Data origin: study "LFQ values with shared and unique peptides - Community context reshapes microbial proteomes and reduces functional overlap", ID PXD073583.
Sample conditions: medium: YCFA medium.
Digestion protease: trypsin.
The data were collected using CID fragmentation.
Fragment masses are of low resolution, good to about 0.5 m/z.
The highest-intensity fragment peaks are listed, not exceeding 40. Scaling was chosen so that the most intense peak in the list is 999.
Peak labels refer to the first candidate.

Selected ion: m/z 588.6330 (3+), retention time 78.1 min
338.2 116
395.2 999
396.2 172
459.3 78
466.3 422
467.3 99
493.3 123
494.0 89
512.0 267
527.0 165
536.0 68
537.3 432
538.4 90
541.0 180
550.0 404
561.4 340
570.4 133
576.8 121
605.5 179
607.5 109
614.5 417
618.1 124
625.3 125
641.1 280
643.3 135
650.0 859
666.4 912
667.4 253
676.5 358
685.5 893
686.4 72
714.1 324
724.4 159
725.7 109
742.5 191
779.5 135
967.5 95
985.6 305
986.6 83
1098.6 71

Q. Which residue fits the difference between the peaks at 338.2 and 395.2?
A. Between the peaks lies a gap of 57.0, matching glycine (G), for which the residue mass is 57.0.

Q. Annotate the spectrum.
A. 338.2 y2+ +YR | 395.2 y3+ +G | 466.3 y4+ +A | 537.3 y5+ +A | 666.4 y6+ +E | 779.5 y7+ +I | 512.0 y9++ +NE | 561.4 y10++ +V | 618.1 y11++ +I | 643.3 b6+ | 742.5 b7+ +V | 985.6 b9+ +NE | 493.3 b9++ | 1098.6 b10+ +I | 550.0 b10++ | 614.5 b11++ +E | 650.0 b12++ +A | 685.5 b13++ +A | 714.1 b14++ +G | 625.3 b6-H2O+ | 724.4 b7-H2O+ | 967.5 b9-H2O+ | 541.0 b10-H2O++ | 605.5 b11-H2O++ | 641.1 b12-H2O++ | 676.5 b13-H2O++ | 396.2 y3+ M+1 | 467.3 y4+ M+1 | 538.4 y5+ M+1 | 667.4 y6+ M+1 | 986.6 b9+ M+1

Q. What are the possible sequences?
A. {"EAIDTIVNEIEAAGYR": "99%"}